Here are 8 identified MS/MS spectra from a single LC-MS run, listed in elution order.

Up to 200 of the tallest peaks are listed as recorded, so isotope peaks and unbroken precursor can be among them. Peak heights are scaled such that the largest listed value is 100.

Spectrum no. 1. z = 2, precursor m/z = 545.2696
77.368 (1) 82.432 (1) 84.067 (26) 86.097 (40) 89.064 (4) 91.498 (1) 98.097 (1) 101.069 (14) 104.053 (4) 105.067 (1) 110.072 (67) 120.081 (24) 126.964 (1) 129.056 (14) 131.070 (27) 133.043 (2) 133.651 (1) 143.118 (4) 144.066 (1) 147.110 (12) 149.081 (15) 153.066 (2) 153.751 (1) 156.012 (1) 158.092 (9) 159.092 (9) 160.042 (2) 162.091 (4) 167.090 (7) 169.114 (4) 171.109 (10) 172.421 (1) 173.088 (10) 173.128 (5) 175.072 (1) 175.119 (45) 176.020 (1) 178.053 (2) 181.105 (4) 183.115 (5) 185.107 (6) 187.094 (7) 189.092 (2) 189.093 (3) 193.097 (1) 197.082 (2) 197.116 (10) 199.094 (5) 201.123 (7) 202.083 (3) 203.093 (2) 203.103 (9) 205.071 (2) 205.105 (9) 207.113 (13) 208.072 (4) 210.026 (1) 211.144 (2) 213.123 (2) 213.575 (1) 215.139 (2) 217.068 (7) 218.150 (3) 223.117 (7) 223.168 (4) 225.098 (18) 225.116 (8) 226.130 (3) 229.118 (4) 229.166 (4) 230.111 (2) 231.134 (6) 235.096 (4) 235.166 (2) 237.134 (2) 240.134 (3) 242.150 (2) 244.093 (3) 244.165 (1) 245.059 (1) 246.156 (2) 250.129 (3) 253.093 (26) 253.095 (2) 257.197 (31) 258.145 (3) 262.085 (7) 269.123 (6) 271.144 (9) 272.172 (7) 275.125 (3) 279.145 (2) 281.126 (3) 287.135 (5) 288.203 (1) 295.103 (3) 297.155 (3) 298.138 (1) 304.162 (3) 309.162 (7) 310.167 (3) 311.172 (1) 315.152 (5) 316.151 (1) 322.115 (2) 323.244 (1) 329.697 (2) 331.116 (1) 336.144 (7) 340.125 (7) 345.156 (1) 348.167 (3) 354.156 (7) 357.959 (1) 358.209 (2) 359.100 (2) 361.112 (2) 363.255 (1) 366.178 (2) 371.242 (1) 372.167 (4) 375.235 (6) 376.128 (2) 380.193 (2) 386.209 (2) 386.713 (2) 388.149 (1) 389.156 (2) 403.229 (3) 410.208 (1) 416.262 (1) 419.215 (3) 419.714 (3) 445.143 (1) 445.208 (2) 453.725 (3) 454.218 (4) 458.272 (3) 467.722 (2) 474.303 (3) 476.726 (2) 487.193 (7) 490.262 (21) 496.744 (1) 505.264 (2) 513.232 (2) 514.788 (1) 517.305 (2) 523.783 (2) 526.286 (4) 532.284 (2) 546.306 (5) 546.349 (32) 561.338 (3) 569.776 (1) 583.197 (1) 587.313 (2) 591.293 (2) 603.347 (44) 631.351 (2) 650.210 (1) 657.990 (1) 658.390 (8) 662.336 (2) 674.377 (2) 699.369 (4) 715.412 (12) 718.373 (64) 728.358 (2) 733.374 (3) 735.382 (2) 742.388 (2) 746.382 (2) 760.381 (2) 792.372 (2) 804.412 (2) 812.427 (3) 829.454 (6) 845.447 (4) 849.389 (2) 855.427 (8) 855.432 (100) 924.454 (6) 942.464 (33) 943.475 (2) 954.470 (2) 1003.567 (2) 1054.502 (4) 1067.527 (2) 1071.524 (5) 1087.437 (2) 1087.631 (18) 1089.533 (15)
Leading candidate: FSHDLSVER (99%)
What each peak is:
immonium L/I: 86.097
immonium H: 110.072
immonium F: 120.081
y1-NH3: 158.092
LS-CO internal: 173.128
y1: 175.119
LS internal: 201.123
a2: 207.113
SH internal: 225.098
DL internal: 229.118
b4-H2O++: 235.096
HD internal: 253.093
y2-NH3: 287.135
DLS-H2O internal: 298.138
y2: 304.162
DLS internal: 316.151
SHD-H2O internal: 322.115
SHD internal: 340.125
b3-H2O: 354.156
HDL internal: 366.178
b3: 372.167
y3: 403.229
y7-H2O++: 419.215
y7-H2O++ 13C: 419.714
b4: 487.193
y4: 490.262
y5: 603.347
y6: 718.373
y7: 855.432
y8-H2O: 924.454
y8: 942.464
y8 13C: 943.475
p: 1089.533

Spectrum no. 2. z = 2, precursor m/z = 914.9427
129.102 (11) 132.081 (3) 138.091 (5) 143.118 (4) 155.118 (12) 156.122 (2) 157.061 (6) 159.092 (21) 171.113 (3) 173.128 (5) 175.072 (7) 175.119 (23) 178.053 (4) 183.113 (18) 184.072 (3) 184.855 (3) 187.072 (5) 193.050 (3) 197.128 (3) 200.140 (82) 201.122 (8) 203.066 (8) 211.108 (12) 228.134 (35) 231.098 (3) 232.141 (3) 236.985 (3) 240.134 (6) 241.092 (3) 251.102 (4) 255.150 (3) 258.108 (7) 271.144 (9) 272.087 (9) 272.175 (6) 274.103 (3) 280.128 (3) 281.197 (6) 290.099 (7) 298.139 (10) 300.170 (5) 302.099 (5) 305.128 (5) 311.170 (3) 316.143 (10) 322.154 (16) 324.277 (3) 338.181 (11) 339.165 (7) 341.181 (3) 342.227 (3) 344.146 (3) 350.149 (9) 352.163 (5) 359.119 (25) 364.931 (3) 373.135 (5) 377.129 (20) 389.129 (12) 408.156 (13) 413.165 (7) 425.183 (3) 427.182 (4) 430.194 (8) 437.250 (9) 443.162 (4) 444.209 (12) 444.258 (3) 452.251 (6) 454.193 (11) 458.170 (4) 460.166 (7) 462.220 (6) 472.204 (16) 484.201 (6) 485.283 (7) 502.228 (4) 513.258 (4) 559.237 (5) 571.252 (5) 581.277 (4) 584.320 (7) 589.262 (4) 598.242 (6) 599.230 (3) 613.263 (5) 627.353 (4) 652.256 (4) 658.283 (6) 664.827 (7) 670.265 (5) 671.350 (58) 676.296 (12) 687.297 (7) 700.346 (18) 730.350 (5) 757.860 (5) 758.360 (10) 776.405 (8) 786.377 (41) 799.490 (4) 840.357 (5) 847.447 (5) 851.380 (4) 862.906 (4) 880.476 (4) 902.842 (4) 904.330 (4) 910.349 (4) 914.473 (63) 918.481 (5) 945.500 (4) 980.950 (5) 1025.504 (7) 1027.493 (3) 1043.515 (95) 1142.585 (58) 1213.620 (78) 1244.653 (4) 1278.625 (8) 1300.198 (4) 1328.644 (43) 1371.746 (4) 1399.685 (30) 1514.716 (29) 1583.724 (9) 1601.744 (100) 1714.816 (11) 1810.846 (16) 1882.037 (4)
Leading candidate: NLSDADAVEKDSFVYR (99%)
What each peak is:
AV-CO internal: 143.118
AV internal: 171.113
LS-CO internal: 173.128
SD-CO internal: 175.072
y1: 175.119
LS-H2O internal: 183.113
DA internal: 187.072
a2: 200.140
LS internal: 201.122
SD internal: 203.066
b2-NH3: 211.108
b2: 228.134
ADA internal: 258.108
SDA internal: 274.103
b3-NH3: 298.139
DAD internal: 302.099
y2: 338.181
DADA internal: 373.135
SDAD internal: 389.129
b4-NH3: 413.165
b4: 430.194
y3: 437.250
b5-NH3: 484.201
b11-NH3++: 571.252
y4: 584.320
b6-H2O: 598.242
b6-NH3: 599.230
y11++: 664.827
b7-NH3: 670.265
y5: 671.350
b7: 687.297
y12++: 700.346
y13++: 757.860
y9: 1142.585
y10: 1213.620
y11: 1328.644
y12: 1399.685
y13: 1514.716
y14-H2O: 1583.724
y14: 1601.744
y15: 1714.816

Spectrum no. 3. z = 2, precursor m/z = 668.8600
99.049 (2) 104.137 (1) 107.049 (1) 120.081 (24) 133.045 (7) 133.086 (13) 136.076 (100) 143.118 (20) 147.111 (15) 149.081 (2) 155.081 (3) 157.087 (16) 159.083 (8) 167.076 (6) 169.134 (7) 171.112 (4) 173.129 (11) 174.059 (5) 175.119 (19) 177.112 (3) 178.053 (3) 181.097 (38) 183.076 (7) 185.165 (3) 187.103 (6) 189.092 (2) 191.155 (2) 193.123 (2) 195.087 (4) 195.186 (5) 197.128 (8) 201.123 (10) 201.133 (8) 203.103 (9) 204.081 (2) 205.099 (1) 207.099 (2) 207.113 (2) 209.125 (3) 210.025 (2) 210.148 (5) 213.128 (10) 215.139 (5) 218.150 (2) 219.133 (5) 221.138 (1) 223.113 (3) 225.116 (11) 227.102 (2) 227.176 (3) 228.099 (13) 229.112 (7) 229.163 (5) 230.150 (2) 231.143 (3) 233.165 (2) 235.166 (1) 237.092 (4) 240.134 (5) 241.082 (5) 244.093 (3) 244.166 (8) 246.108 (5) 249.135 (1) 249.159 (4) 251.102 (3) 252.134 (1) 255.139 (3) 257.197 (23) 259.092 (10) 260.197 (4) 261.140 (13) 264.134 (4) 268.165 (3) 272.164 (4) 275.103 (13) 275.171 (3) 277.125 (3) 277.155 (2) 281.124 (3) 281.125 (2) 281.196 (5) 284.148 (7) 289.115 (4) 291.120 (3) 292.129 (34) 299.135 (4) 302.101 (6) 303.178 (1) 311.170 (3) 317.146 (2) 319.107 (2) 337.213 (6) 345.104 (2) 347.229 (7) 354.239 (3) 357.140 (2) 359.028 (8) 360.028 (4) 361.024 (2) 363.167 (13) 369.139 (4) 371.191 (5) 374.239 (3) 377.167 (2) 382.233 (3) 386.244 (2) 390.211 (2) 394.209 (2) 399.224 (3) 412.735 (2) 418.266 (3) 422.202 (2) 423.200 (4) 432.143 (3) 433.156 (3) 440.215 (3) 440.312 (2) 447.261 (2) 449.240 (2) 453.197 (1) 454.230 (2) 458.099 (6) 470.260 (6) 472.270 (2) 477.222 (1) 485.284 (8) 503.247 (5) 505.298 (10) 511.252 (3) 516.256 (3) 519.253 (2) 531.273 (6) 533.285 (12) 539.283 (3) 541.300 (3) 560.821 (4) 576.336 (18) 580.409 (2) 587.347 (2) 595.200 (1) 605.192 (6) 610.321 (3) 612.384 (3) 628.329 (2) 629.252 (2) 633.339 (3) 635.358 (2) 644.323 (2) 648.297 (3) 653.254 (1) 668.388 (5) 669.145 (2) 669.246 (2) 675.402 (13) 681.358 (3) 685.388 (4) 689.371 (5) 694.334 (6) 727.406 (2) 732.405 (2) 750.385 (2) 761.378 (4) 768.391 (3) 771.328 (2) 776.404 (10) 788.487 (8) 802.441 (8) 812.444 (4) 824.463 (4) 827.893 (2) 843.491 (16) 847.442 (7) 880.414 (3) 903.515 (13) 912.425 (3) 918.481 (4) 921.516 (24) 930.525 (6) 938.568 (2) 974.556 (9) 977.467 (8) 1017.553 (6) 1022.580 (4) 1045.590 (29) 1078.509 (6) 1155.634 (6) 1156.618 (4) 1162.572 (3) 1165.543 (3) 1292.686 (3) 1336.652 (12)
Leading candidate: YQAADLVASASIK (99%)
What each peak is:
immonium Y: 136.076
y1: 147.111
SAS-H2O internal: 228.099
SAS internal: 246.108
y2: 260.197
a2: 264.134
b2-NH3: 275.103
b2: 292.129
ASAS internal: 317.146
y3: 347.229
b3: 363.167
AADL internal: 371.191
ADLV internal: 399.224
y4: 418.266
y5: 505.298
y6: 576.336
y7: 675.402
b7: 761.378
y8: 788.487
y9: 903.515
y10: 974.556
y11: 1045.590
y12-H2O: 1155.634
y12-NH3: 1156.618

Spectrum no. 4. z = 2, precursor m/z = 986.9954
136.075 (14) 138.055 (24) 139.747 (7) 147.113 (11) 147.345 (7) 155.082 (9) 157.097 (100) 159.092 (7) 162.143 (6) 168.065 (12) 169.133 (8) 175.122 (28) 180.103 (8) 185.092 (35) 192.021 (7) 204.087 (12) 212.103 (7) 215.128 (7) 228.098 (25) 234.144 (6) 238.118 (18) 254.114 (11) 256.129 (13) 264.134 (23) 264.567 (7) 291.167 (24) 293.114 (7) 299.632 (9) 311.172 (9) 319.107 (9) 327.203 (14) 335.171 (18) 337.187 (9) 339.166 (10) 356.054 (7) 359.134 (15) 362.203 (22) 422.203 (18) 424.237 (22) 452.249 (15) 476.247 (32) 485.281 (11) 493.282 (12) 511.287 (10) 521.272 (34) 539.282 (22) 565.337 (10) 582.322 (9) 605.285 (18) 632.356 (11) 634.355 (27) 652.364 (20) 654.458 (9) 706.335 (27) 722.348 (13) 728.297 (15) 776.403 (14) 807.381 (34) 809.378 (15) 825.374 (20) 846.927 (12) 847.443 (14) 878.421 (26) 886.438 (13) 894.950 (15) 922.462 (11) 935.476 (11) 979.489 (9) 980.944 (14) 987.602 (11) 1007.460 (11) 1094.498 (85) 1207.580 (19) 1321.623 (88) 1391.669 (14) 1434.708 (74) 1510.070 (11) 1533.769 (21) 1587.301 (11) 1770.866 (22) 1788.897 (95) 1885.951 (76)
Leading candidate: SPPGTVLNLSEATTENAGSK (99%)
What each peak is:
y1: 147.113
PG internal: 155.082
a2: 157.097
b2: 185.092
y2: 234.144
PGT-H2O internal: 238.118
PGT internal: 256.129
b3-H2O: 264.134
y3: 291.167
a4: 311.172
VLN internal: 327.203
b4: 339.166
y4: 362.203
b5-H2O: 422.203
PPGTV internal: 452.249
y5: 476.247
a6: 511.287
b6-H2O: 521.272
b6: 539.282
PPGTVL internal: 565.337
PGTVLN internal: 582.322
y6: 605.285
b7-H2O: 634.355
b7: 652.364
y7: 706.335
y8: 807.381
y9: 878.421
y18-NH3++: 886.438
y18++: 894.950
y10: 1007.460
y11: 1094.498
y12: 1207.580
y13: 1321.623
y14: 1434.708
y15: 1533.769
y18: 1788.897
y19: 1885.951

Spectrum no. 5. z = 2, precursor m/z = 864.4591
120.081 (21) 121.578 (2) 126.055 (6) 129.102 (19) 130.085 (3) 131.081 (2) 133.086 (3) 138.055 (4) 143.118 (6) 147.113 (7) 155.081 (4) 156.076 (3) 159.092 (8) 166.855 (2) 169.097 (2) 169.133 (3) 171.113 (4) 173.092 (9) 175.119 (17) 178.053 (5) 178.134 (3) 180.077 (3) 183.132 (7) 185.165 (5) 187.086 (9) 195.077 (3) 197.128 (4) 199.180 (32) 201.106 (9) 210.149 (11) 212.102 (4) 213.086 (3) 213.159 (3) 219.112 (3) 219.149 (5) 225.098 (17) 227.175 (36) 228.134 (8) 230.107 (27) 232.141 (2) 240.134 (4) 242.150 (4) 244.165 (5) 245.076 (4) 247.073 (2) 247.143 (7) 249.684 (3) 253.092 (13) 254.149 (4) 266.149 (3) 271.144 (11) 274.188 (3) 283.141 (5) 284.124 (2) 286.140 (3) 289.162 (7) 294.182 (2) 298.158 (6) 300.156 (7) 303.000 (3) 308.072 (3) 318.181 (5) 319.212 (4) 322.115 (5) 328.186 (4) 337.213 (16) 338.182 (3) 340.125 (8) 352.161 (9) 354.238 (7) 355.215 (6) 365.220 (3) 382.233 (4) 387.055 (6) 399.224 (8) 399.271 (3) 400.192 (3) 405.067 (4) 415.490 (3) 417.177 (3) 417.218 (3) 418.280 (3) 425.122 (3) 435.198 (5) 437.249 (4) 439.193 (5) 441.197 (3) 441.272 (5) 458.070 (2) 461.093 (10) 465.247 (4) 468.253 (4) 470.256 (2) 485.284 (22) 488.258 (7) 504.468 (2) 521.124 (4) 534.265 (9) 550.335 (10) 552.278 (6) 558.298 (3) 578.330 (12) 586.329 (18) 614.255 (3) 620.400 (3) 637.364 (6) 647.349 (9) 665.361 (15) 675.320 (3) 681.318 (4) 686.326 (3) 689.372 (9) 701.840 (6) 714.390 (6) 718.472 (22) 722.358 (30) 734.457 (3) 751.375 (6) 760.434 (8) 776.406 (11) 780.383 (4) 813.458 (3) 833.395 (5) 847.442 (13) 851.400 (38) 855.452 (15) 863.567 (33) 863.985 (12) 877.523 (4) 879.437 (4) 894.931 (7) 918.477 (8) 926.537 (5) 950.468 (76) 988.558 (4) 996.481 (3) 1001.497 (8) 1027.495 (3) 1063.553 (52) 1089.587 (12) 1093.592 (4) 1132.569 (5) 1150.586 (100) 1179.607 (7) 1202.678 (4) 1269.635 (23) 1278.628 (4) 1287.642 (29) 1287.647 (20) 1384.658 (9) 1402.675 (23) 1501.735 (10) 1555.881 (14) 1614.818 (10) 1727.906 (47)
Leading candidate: ILVDHSIVESFAQGGR (99%)
What each peak is:
immonium F: 120.081
y1: 175.119
LV-CO internal: 185.165
a2: 199.180
LV internal: 213.159
FA internal: 219.112
HS internal: 225.098
b2: 227.175
y2: 232.141
DH internal: 253.092
y3: 289.162
DHS-H2O internal: 322.115
LVD internal: 328.186
HSI internal: 338.182
DHS internal: 340.125
VDH internal: 352.161
y4-NH3: 400.192
y4: 417.218
HSIV internal: 437.249
VDHS internal: 439.193
b4: 441.272
LVDH internal: 465.247
y5: 488.258
a5: 550.335
b5: 578.330
a6: 637.364
b6-H2O: 647.349
b6: 665.361
y13++: 701.840
y7: 722.358
y14++: 751.375
b7-H2O: 760.434
y8-H2O: 833.395
y8: 851.400
p-H2O++: 855.452
b8: 877.523
y9: 950.468
y10: 1063.553
b10: 1093.592
y11-H2O: 1132.569
y11: 1150.586
y12-H2O: 1269.635
y12: 1287.642
y13-H2O: 1384.658
y13: 1402.675
y14: 1501.735
y15: 1614.818
p: 1727.906

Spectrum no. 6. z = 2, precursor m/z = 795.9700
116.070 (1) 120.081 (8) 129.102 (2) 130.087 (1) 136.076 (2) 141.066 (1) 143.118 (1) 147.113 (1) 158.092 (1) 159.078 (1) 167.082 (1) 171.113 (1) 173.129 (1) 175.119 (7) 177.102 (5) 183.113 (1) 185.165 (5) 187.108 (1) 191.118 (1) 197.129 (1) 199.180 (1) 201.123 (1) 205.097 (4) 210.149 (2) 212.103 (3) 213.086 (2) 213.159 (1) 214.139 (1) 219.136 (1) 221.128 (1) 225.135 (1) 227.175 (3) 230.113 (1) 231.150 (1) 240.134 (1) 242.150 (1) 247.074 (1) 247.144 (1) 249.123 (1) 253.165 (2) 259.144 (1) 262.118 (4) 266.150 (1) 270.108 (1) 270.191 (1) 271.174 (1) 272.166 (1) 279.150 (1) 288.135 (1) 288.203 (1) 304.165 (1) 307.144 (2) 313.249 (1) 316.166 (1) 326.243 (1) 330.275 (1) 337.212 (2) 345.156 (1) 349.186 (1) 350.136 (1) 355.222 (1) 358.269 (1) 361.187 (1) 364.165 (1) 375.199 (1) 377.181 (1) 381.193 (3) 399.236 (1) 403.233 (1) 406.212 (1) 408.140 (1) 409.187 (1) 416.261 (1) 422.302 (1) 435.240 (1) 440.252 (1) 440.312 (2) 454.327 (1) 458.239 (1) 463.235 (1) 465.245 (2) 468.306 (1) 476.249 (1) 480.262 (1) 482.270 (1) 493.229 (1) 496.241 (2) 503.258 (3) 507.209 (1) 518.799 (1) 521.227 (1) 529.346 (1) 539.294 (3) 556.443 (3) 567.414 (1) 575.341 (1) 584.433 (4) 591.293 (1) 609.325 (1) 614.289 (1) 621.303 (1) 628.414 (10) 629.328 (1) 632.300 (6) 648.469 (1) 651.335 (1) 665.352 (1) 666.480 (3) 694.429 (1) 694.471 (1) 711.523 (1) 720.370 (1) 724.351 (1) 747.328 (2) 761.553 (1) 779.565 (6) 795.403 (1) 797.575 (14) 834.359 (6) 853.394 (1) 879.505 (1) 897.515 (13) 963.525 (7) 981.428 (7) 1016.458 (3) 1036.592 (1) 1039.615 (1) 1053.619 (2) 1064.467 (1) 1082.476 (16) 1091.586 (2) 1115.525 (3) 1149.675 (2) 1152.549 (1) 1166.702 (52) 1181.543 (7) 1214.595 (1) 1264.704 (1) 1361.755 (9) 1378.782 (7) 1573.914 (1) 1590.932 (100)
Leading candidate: VIPDIRPGDVIQLR (90%)
What each peak is:
y1-NH3: 158.092
y1: 175.119
a2: 185.165
b2: 213.159
PGD internal: 270.108
y2-H2O: 270.191
y2-NH3: 271.174
y2: 288.203
y3-NH3: 399.236
y3: 416.261
y8-H2O++: 440.252
b9++: 482.270
y9-NH3++: 518.799
y4: 529.346
y10-NH3++: 575.341
y5: 628.414
b6: 694.429
y8-H2O: 879.505
y8: 897.515
b9: 963.525
y9-NH3: 1036.592
y9: 1053.619
y10-NH3: 1149.675
y10: 1166.702
y11-NH3: 1264.704
y12-NH3: 1361.755
y12: 1378.782
p: 1590.932

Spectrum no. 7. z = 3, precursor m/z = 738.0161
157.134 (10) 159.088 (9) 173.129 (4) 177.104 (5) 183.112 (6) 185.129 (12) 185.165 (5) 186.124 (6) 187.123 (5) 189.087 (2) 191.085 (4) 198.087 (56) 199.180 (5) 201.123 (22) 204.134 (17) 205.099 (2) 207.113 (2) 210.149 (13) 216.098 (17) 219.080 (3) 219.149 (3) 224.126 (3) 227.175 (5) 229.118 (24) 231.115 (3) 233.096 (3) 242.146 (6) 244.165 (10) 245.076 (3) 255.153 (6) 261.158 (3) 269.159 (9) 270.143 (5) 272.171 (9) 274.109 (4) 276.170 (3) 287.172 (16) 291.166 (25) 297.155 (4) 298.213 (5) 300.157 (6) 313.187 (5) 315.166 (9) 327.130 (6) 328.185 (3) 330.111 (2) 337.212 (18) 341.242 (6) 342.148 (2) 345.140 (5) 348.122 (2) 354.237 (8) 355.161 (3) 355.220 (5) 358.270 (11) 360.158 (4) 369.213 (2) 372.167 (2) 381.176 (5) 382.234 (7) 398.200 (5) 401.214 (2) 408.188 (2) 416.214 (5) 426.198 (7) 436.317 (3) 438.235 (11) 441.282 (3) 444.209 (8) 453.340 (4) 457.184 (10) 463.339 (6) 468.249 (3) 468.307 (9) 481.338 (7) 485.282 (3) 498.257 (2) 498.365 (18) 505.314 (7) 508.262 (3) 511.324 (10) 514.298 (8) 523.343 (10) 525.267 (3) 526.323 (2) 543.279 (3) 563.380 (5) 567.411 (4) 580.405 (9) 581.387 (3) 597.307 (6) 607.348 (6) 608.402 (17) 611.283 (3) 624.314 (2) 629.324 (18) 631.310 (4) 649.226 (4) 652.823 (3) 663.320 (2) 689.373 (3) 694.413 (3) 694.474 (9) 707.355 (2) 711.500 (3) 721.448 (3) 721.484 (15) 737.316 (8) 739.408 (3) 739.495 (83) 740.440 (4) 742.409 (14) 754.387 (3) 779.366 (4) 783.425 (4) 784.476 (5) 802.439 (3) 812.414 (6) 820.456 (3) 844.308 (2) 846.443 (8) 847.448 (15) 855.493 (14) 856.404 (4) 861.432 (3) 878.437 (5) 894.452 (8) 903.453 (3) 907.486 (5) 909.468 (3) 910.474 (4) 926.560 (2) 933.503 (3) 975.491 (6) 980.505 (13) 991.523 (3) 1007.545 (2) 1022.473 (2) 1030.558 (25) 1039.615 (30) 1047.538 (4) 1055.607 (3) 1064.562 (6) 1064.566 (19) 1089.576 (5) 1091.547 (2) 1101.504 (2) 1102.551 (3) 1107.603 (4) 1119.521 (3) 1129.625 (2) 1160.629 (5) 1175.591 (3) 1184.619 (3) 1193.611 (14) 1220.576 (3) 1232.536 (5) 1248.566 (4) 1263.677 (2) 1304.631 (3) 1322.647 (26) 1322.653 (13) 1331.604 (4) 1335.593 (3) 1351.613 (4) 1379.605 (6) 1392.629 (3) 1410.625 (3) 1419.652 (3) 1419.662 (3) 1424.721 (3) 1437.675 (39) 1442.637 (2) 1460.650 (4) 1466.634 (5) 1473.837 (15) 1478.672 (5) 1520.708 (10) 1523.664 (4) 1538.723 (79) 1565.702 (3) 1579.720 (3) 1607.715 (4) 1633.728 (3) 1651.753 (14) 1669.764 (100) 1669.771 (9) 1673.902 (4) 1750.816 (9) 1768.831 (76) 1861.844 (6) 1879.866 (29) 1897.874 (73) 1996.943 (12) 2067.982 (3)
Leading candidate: GSAVEVMTDEEGLRGGWFSGK (99%)
What each peak is:
y2-H2O: 186.124
b3-H2O: 198.087
VE-CO internal: 201.123
y2: 204.134
MT-CO internal: 205.099
b3: 216.098
VE internal: 229.118
VM internal: 231.115
MT internal: 233.096
DE internal: 245.076
a4: 287.172
y3: 291.166
b4-H2O: 297.155
AVE internal: 300.157
b4: 315.166
VEV internal: 328.185
MTD-H2O internal: 330.111
EVM-H2O internal: 342.148
MTD internal: 348.122
EVM internal: 360.158
a5: 416.214
b5-H2O: 426.198
y4: 438.235
b5: 444.209
b6-H2O: 525.267
b6: 543.279
y11++: 597.307
y5: 624.314
y12-H2O++: 652.823
y6-H2O: 663.320
y8: 894.452
y9: 1007.545
y10-NH3: 1047.538
y10: 1064.562
y11-H2O: 1175.591
y11: 1193.611
y12-H2O: 1304.631
y12: 1322.647
y13-H2O: 1419.662
y13: 1437.675
y14-H2O: 1520.708
y14: 1538.723
y15-H2O: 1651.753
y15: 1669.764
y16-H2O: 1750.816
y16: 1768.831
y17-H2O: 1879.866
y17: 1897.874
y18: 1996.943
y19: 2067.982

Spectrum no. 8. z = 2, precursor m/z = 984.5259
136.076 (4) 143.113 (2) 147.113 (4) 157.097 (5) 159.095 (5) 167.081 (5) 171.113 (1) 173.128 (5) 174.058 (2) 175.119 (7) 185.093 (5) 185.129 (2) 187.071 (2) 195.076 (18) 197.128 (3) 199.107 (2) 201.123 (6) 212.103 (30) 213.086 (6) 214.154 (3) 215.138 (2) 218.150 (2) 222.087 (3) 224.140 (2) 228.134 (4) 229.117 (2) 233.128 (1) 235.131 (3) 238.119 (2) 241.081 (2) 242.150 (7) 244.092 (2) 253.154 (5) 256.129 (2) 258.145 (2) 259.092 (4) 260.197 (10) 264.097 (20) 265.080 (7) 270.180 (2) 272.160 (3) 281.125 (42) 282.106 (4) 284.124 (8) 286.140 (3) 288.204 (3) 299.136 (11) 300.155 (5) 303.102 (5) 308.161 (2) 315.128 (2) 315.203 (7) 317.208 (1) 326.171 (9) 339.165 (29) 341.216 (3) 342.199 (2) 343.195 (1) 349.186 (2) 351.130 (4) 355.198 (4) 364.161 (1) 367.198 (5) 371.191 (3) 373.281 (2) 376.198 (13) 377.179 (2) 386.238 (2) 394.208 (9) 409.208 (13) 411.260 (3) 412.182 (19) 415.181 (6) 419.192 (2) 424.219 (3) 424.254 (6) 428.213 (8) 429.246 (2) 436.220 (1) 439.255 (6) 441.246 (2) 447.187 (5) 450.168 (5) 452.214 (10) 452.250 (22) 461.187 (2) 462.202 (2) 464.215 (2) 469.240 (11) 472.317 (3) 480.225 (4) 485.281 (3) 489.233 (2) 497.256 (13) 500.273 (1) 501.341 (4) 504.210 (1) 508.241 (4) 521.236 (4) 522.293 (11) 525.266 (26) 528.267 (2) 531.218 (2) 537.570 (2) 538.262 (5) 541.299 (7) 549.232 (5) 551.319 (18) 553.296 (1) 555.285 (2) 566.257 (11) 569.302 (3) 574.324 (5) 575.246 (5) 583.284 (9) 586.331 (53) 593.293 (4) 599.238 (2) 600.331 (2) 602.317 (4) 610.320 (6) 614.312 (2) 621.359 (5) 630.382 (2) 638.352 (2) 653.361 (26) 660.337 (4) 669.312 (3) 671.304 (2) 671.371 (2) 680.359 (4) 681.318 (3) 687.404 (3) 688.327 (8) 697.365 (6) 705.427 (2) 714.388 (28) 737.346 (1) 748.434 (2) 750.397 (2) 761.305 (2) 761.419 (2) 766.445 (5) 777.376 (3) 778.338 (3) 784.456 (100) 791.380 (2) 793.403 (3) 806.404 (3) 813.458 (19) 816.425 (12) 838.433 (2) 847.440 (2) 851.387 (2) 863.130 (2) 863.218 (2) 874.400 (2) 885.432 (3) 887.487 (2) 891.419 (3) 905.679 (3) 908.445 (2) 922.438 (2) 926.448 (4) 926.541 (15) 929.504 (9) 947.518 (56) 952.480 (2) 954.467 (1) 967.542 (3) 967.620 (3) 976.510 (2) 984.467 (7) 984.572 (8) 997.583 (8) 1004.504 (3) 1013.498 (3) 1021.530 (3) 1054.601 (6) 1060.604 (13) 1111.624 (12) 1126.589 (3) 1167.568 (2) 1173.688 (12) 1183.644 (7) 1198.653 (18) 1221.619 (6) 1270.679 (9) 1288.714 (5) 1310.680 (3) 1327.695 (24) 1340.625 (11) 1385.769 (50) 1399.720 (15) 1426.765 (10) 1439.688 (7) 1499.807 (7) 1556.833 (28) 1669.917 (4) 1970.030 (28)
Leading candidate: NPSIGNPDLIYPGEQLKL (99%)
What each peak is:
immonium Y: 136.076
PS-CO internal: 157.097
PS-H2O internal: 167.081
IG internal: 171.113
SI-CO internal: 173.128
PS internal: 185.093
GE internal: 187.071
b2-NH3: 195.076
SI internal: 201.123
b2: 212.103
PD internal: 213.086
QL-CO internal: 214.154
DL internal: 229.117
QL internal: 242.150
SIG internal: 258.145
y2: 260.197
b3-H2O: 281.125
b3-NH3: 282.106
PGE internal: 284.124
b3: 299.136
GEQ internal: 315.128
PDL internal: 326.171
DLI internal: 342.199
PSIG internal: 355.198
EQL internal: 371.191
y3: 373.281
b4-H2O: 394.208
PGEQ internal: 412.182
GEQL internal: 428.213
PDLI internal: 439.255
a5: 441.246
YPGE internal: 447.187
b5-NH3: 452.214
b5: 469.240
y4: 501.341
y9-NH3++: 522.293
PGEQL internal: 525.266
a6: 555.285
b6-NH3: 566.257
b6: 583.284
PDLIY internal: 602.317
y5: 630.382
PGEQLK internal: 653.361
y6: 687.404
y7-H2O: 766.445
b8-NH3: 778.338
y7: 784.456
b9-NH3: 891.419
b9: 908.445
y8-H2O: 929.504
y8: 947.518
b10-NH3: 1004.504
b10: 1021.530
y9: 1060.604
b11-NH3: 1167.568
y10: 1173.688
y11: 1288.714
y12: 1385.769
y13: 1499.807
y14: 1556.833
y15: 1669.917

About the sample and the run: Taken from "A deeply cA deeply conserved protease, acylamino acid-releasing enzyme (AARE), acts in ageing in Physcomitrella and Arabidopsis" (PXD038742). Conditions of this sample: organism: Physcomitrella patens. The peptides result from digestion with trypsin. The instrument used was Q Exactive.